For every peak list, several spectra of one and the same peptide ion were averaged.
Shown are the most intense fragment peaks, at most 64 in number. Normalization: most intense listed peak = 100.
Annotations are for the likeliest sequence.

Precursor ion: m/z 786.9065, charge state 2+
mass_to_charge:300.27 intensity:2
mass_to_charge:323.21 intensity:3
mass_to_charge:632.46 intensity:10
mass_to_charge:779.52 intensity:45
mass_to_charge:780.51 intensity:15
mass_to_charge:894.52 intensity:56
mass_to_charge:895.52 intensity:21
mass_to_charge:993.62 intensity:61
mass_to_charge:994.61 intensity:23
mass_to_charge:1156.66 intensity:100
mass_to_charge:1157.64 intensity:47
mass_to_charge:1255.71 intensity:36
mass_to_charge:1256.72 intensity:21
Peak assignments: y5 = 632.46; y6 +F = 779.52; y7 +D = 894.52; y8 +V = 993.62; y9 +Y = 1156.66; y10 +V = 1255.71; b3-H2O = 300.27; y6 iso1 = 780.51; y7 iso1 = 895.52; y8 iso1 = 994.61; y9 iso1 = 1157.64; y10 iso1 = 1256.72
Putative peptide: FGIVYVDFNTLER, probability 99%
Mods: none; Explained intensity: 99%; Residues the ladder does not order: F1-I3, N9-R13

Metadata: The sample was prepared from Zea mays. Fragmentation = HCD. The fragment scans are low resolution (about ±0.5 m/z).